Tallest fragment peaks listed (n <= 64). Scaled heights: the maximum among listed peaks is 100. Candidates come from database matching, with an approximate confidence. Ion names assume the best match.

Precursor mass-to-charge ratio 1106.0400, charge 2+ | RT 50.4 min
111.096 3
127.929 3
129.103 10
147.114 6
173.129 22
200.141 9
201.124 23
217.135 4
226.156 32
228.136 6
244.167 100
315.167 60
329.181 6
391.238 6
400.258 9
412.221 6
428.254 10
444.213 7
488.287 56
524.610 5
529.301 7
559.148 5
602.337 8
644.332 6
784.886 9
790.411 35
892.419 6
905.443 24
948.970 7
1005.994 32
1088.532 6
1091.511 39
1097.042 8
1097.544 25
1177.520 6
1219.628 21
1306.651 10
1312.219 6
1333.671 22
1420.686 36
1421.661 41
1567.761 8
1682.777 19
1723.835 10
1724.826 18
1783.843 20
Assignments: 129.103 y1-H2O; 147.114 y1; 173.129 a2; 200.141 int. NL-CO; 201.124 b2; 226.156 y2-H2O; 228.136 int. NL; 244.167 y2; 315.167 b3; 329.181 int. NLT; 391.238 y3; 400.258 a4; 428.254 b4; 444.213 int. NLTD; 488.287 y4; 529.301 b5; 602.337 y5; 644.332 b6; 790.411 y7; 892.419 y15²⁺; 905.443 y8; 948.970 y16²⁺; 1005.994 y17²⁺; 1091.511 y9; 1097.042 p-H2O²⁺; 1097.544 p-NH3²⁺; 1219.628 y10; 1306.651 b11; 1333.671 y11; 1420.686 y12; 1421.661 b12; 1567.761 y13; 1682.777 y14; 1723.835 b15; 1724.826 b15+i; 1783.843 y15
Interpretation: TVNLTDFSNKWDSTNPFPK
Confidence in the match: high
Modifications: none | Chemical formula: C100H147N25O32 | Precursor error: +0.5 ppm | Organism: Homo sapiens

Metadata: organism=Homo sapiens. The protein sample was treated with trypsin for digestion. Dissociation method: HCD.